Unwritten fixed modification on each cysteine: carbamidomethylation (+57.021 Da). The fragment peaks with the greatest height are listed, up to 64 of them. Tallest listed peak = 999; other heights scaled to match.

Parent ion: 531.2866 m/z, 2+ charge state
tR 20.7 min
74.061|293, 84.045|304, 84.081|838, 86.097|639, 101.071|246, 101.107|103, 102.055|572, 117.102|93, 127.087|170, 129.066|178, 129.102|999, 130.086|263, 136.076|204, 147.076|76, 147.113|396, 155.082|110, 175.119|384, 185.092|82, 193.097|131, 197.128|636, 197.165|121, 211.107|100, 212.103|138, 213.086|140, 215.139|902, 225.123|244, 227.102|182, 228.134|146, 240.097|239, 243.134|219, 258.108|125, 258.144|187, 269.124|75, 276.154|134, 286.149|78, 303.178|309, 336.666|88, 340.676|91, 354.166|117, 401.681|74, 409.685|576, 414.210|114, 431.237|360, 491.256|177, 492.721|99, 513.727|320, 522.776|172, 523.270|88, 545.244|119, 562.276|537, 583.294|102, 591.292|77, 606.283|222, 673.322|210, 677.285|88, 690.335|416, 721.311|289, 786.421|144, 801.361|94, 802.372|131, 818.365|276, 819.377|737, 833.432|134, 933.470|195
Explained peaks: 84.045 -> imm. E-H2O, 84.081 -> imm. K-NH3, 86.097 -> imm. L/I, 101.107 -> a1+, 102.055 -> imm. E, 129.102 -> y1-H2O+, 130.086 -> y1-NH3+, 147.113 -> y1+, 258.144 -> y2-H2O+, 276.154 -> y2+, 522.776 -> precursor-NH3++, 673.322 -> b6+, 786.421 -> b7+, 802.372 -> y7-H2O+, 933.470 -> y8+
Ranked matches:
* KLCEAALEK	0.50
* KLCEAAIEK	0.50
Leucine and isoleucine cannot be told apart here.
Measured neutral mass: 1060.559 Da

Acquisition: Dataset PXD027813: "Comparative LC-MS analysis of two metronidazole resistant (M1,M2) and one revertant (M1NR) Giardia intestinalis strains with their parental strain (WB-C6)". The analysed material came from Giardia lamblia ATCC 50803. Proteomic comparison of two UV-mutagenesis-derived, in vitro selected metronidazole-resistant Giardia intestinalis lines (M1, M2) and a spontaneous sensitive revertant (M1NR) with their parental line WB-C6, to find changes underlying metronidazole resistance. Four replicates per line were grown without metronidazole; M1 was also grown with 20 µM metronidazole. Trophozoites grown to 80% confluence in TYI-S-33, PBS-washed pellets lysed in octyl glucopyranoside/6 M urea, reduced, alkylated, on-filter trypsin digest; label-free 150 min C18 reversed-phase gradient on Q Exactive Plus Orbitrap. The sample: material: trophozoite cells; medium: TYI-S-33; strain: WB-C6; genotype: parental, metronidazole sensitive. The protease here was trypsin. Fragment spectra were generated by HCD and measured on Q Exactive Plus.